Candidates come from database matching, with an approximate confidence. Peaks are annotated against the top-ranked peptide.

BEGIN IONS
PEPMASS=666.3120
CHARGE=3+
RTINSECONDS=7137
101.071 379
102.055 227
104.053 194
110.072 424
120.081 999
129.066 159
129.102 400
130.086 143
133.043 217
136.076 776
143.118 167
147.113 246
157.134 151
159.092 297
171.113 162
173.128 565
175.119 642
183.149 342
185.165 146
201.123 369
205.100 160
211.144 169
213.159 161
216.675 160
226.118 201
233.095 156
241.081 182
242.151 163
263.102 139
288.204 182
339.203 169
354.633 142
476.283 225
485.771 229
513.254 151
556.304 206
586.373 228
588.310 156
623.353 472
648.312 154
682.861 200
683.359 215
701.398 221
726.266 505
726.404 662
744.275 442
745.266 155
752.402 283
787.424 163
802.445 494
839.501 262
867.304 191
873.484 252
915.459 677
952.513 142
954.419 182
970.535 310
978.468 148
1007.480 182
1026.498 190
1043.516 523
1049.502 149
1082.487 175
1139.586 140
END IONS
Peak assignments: imm(F) 120.081, imm(Y) 136.076, y7 915.459, y1 175.119, y8 1043.516, b7-18 726.266, y5 623.353, b7 744.275, imm(H) 110.072, imm(Q) 101.071, y6 752.402, imm(E) 102.055, y4 476.283, y8-17 1026.498, b9 954.419, b10 1082.487, internal PIQ 339.203, y8-18^2+ 513.254, y9-17 1139.586
Call: HEN[Deamidated]TSSSPIQYEFSLTR, probability 0.80

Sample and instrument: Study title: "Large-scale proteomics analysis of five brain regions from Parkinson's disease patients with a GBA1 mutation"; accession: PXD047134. The material is from Homo sapiens. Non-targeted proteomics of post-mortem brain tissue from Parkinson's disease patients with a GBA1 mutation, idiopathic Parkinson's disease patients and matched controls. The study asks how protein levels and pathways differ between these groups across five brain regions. The sample: material: brain tissue; clinical group: idiopathic Parkinson's disease. For digestion, trypsin was used. Acquisition: HCD on Q Exactive HF.